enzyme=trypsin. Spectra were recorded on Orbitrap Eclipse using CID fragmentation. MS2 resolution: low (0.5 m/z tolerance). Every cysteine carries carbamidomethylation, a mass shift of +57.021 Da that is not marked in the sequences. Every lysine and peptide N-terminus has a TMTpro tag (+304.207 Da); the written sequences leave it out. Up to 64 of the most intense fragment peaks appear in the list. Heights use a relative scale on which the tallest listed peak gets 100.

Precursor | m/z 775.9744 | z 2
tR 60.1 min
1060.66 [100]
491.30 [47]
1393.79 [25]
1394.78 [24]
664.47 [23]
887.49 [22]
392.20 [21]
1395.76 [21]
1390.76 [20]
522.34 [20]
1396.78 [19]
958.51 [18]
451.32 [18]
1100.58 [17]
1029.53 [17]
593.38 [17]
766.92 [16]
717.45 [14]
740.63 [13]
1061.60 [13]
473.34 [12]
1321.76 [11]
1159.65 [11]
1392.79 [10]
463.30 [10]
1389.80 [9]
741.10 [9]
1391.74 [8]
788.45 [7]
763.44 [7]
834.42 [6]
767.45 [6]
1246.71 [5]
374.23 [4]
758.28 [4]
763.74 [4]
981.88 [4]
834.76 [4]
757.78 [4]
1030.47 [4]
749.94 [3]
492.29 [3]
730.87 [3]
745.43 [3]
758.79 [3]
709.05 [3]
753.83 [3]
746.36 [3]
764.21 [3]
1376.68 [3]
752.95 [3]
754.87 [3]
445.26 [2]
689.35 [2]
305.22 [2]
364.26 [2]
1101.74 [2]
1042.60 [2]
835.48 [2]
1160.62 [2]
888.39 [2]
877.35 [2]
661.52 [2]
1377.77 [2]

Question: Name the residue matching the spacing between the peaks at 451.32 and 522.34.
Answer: A residue mass of 71.04, that of alanine (A), matches the observed gap of 71.02.

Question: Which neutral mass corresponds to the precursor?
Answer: The calculation (m/z − 1.00728) × 2 returns 1549.934 Da.

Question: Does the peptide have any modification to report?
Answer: No modification to report.

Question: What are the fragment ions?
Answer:
mz,ion
451.32,y1
522.34,y2
593.38,y3
664.47,y4
763.44,y5
834.42,y6
1060.66,y8
1159.65,y9
392.20,b1
491.30,b2
717.45,b4
788.45,b5
887.49,b6
958.51,b7
1029.53,b8
1100.58,b9
745.43,y5-H2O
1042.60,y8-H2O
473.34,b2-H2O
364.26,a1
463.30,a2
689.35,a4
766.92,p-H2O(2+)
492.29,b2 13C
888.39,b6 13C
1030.47,b8 13C
1061.60,y8 13C
1101.74,b9 13C
1160.62,y9 13C

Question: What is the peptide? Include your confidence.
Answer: SVPEAVAAAK
Estimated probability: 99%
Competing matches: none